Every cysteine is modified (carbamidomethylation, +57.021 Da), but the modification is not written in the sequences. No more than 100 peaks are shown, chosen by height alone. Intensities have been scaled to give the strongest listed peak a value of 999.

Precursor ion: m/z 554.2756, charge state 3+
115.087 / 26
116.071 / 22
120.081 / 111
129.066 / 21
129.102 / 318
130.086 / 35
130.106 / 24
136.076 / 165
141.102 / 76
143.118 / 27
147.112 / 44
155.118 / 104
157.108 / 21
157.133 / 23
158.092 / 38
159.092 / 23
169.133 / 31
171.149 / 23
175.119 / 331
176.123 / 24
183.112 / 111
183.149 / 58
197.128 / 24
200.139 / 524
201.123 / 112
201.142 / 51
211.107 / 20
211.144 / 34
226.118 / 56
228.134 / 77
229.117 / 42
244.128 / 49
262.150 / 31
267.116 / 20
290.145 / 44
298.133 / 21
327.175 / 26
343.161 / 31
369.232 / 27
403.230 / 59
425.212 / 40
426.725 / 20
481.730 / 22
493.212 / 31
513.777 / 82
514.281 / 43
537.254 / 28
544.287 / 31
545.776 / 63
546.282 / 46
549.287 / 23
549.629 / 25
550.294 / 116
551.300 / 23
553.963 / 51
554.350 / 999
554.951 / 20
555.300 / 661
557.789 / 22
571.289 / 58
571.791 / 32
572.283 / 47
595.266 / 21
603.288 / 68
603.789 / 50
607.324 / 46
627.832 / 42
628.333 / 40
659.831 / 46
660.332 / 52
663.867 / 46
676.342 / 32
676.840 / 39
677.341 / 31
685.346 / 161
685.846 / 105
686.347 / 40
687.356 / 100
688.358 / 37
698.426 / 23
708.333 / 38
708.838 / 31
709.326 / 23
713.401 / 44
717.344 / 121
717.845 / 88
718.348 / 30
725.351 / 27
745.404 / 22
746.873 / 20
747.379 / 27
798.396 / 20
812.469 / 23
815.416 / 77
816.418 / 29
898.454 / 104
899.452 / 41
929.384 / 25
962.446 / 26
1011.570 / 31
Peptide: NIDLDKM(ox)QHFIDR - 99%
Calculated mass: 1659.8039 Da; Error: +0.6 ppm; Bond coverage: 11 of 12; Precursor neutral mass: 1659.805 Da
Peak assignments: 200.139 [a2+] | 175.119 [y1+] | 685.346 [y11-CH4SO++] | 717.344 [y11++] | 550.294 [y4+] | 120.081 [imm. F] | 685.846 [y11-CH4SO++ iso1] | 898.454 [y7-CH4SO+] | 687.356 [y5+] | 717.845 [y11++ iso1] | 513.777 [y8-CH4SO++] | 228.134 [b2+] | 815.416 [y6+] | 603.288 [y9++] | 545.776 [y8++] | 403.230 [y3+] | 571.289 [y9-CH4SO++] | 660.332 [y10++ iso1] | 201.142 [a2+ iso1] | 603.789 [y9++ iso1] | 546.282 [y8++ iso1] | 659.831 [y10++] | 290.145 [y2+] | 514.281 [y8-CH4SO++ iso1] | 627.832 [y10-CH4SO++] | 899.452 [y7-CH4SO+ iso1] | 686.347 [y11-CH4SO++ iso2] | 628.333 [y10-CH4SO++ iso1] | 158.092 [y1-NH3+] | 708.333 [y11-H2O++] | 688.358 [y5+ iso1] | 571.791 [y9-CH4SO++ iso1] | 343.161 [b3+] | 708.838 [y11-H2O++ iso1] | 718.348 [y11++ iso2] | 816.418 [y6+ iso1] | 962.446 [y7+] | 176.123 [y1+ iso1] | 551.300 [y4+ iso1] | 481.730 [y7++] | 157.108 [y1-H2O+] | 211.107 [b2-NH3+]

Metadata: Source organism: Moorella thermoacetica ATCC 39073. Sample details: strain: ATCC 39073; material: spores; treatment: sporulation at 55 °C; medium: meat liver agar; extract: total spore protein extract. Proteins were subjected to digestion with trypsin. Spectra from Exactive Plus, fragmentation method HCD.